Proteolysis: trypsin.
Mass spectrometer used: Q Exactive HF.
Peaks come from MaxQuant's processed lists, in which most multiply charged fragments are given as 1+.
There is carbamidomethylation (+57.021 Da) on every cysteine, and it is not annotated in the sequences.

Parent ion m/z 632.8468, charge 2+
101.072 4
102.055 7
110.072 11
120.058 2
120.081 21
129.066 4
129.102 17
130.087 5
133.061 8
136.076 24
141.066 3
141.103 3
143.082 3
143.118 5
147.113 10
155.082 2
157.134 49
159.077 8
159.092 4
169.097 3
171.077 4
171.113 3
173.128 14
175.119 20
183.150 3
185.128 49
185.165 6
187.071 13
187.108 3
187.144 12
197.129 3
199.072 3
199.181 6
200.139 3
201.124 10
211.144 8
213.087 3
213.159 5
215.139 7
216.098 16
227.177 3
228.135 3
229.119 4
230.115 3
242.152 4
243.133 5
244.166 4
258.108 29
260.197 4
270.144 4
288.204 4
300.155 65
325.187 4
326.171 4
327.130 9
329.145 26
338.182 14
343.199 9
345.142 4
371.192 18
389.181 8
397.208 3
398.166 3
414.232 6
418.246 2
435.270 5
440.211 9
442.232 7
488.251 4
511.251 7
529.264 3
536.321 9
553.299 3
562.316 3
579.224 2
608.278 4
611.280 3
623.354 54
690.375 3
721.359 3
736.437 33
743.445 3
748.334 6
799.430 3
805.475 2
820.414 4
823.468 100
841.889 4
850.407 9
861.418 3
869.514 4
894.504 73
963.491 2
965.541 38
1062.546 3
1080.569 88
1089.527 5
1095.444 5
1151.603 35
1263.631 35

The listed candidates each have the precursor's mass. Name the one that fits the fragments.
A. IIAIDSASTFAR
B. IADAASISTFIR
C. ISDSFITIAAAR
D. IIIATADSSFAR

Select B (IADAASISTFIR). Matched b and y ions: 3 for A, 16 for B, 3 for C and 3 for D.

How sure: 0.99
Peak assignments:
120.081  immonium F
141.066  int. AS-18
143.082  int. AA
157.134  a2
159.077  int. AS
173.128  int. SI-28
175.119  y1
185.128  b2
187.071  int. AD
201.124  int. SI
230.115  int. AAS
258.108  int. ADA
288.204  y2
300.155  b3
329.145  int. ADAA
343.199  a4
345.142  int. DAAS
371.192  b4
414.232  a5
418.246  y3-17
435.270  y3
442.232  b5
511.251  b6-18
529.264  b6
536.321  y4
623.354  y5
736.437  y6
823.468  y7
894.504  y8
965.541  y9
1062.546  y10-18
1080.569  y10
1151.603  y11